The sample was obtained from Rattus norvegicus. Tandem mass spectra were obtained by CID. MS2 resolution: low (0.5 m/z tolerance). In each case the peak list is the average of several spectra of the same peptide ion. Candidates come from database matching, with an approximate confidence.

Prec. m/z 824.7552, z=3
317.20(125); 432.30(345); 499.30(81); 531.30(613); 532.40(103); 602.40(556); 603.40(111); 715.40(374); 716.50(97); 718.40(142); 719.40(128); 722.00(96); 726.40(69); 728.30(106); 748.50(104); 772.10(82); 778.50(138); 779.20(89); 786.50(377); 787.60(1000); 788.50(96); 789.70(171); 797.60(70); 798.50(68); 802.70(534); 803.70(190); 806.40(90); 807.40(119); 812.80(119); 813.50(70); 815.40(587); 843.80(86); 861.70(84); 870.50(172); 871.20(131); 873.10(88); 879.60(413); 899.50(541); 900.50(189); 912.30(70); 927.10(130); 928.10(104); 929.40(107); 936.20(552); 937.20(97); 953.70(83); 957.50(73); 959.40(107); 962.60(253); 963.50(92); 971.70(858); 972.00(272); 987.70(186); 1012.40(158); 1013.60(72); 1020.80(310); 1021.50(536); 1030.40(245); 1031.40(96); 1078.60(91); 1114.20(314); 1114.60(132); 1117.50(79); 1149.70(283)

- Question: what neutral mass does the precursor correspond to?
  2471.244 Da, from (m/z − 1.00728) × 3.

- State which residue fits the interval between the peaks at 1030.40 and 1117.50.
  gap=87.10; residue=serine (S); residue mass=87.03

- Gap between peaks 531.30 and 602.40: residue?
  The residue mass of alanine (A) is 71.04, which matches the gap of 71.10.

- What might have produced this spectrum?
  - SLNALTQC[Carbamidomethyl]AASGDGNILALAVDAAR (confidence 99%)

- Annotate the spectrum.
  y3 317.20, y4 432.30, b5 499.30, y5 531.30, y5 13C 532.40, y6 602.40, y6 13C 603.40, y7 715.40, y7 13C 716.50, y15 2+ or b15-H2O 2+ 722.00, b7 728.30, b16-H2O 2+ 778.50, y8 786.50, b16 2+ 787.60, b17 2+ 843.80, b8-H2O or b18-H2O 2+ 870.50, y18 2+ 873.10, b18 2+ 879.60, y9 899.50, y9 13C 900.50, b19-H2O 2+ 927.10, b19 2+ 936.20, b9 959.40, b20-H2O 2+ 962.60, b20 2+ 971.70, y20 2+ 987.70, b21 2+ 1021.50, b10 1030.40, b10 13C 1031.40, b22 2+ 1078.60, b23 2+ 1114.20, b11 1117.50, b24 2+ 1149.70

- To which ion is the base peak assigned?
  The ion at m/z 787.60 is b16 2+, corresponding to the first 16 residues (SLNALTQCAASGDGNI), charge 2+.

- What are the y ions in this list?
  y3, y4, y5, y6, y7, y8, y9, y18 and y20.